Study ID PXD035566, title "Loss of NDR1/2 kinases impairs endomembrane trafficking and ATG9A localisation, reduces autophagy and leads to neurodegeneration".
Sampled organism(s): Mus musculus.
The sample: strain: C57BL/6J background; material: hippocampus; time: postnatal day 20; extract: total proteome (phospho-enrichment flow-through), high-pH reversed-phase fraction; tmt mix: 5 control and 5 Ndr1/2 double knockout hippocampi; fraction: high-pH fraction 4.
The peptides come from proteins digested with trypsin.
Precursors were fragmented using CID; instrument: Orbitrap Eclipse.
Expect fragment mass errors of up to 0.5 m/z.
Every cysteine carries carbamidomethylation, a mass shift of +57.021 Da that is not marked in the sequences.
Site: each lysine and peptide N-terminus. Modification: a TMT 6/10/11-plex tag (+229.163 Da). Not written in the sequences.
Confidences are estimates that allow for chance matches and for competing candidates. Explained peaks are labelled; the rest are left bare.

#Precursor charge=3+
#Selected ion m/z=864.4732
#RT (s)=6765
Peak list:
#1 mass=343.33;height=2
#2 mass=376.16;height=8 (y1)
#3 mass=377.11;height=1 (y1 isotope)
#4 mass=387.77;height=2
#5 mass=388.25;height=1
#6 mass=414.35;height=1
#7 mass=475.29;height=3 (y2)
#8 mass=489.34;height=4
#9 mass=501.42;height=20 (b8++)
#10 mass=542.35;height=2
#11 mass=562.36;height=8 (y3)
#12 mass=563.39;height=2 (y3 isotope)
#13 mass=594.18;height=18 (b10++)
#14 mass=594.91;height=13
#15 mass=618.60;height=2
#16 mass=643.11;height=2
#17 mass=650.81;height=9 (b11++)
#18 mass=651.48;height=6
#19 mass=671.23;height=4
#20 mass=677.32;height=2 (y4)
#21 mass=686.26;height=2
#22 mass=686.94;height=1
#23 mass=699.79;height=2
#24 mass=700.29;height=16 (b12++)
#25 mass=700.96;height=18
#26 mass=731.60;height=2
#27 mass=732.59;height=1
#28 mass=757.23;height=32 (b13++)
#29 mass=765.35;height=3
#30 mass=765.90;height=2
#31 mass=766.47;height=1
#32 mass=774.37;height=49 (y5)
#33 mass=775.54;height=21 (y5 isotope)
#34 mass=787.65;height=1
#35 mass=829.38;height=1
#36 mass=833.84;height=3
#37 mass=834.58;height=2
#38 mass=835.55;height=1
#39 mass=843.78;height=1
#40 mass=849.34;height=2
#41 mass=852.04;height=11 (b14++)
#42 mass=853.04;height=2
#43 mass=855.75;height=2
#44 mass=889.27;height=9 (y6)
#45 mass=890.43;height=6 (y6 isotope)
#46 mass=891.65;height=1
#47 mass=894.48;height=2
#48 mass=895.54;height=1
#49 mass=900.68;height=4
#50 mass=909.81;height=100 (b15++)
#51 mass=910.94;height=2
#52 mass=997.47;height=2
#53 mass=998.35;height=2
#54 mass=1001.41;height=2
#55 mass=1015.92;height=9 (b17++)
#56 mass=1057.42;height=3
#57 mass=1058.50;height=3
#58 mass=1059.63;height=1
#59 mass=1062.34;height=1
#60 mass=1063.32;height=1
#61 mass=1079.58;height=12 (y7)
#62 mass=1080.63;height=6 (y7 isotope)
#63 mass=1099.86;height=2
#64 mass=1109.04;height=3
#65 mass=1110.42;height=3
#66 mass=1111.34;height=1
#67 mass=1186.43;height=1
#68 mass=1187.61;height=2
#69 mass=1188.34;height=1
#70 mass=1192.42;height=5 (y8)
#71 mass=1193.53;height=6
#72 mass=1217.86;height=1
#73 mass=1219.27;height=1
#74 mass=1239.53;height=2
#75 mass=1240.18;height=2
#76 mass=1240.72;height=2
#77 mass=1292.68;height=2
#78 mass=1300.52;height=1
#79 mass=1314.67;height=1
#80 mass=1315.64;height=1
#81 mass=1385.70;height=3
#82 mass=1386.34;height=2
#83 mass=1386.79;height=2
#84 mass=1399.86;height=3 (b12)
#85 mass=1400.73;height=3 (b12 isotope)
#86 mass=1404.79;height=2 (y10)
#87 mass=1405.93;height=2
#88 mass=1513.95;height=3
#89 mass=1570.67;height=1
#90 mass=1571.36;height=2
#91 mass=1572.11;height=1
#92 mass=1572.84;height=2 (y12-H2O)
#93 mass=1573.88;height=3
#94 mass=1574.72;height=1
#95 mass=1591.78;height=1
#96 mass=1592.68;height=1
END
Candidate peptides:
- GRISVGSDADLVIW[+3.9949]DPDSVK: 0.90
PTMs: oxidation to kynurenine on W14; Calculated monoisotopic mass: 2590.4008 Da; Precursor error: -1.2 ppm; Explained intensity: 68%; From protein: Dihydropyrimidinase-related protein 2 (Dpysl2, O08553); Species: Mus musculus; Observed mass: 2590.398 Da; Order not fixed by the main ion series: G1-D8, A9-D10